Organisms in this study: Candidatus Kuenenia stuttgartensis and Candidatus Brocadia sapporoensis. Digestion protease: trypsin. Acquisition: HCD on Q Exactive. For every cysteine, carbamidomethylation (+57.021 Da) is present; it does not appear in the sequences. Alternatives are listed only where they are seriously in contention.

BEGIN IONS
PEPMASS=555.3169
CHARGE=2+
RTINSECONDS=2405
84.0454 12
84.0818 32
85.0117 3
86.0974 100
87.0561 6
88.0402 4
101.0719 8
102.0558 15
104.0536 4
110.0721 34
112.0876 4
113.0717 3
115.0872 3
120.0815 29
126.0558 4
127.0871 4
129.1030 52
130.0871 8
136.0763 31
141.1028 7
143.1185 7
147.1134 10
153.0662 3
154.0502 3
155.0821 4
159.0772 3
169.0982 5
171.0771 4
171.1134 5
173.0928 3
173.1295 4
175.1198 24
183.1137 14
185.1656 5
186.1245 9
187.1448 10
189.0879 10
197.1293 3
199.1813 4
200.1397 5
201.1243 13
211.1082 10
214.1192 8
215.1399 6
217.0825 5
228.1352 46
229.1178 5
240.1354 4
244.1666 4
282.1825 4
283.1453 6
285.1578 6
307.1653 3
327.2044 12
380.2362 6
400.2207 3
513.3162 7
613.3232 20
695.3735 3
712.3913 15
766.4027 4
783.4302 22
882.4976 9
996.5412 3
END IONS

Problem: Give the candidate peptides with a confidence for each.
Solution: INVAVGPHFR [99%]

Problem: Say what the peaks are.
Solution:
175.12,y1
613.32,y5
307.17,y5^2
712.39,y6
783.43,y7
882.50,y8
996.54,y9
228.14,b2
327.20,b3
766.40,y7-NH3
211.11,b2-NH3
200.14,a2
127.09,int. GP-CO
143.12,int. VA-CO
155.08,int. GP
171.11,int. VA
186.12,int. NV-CO
214.12,int. NV
285.16,int. NVA
86.10,Imm-L/I
87.06,Imm-N
110.07,Imm-H
112.09,Imm-R-NH3
120.08,Imm-F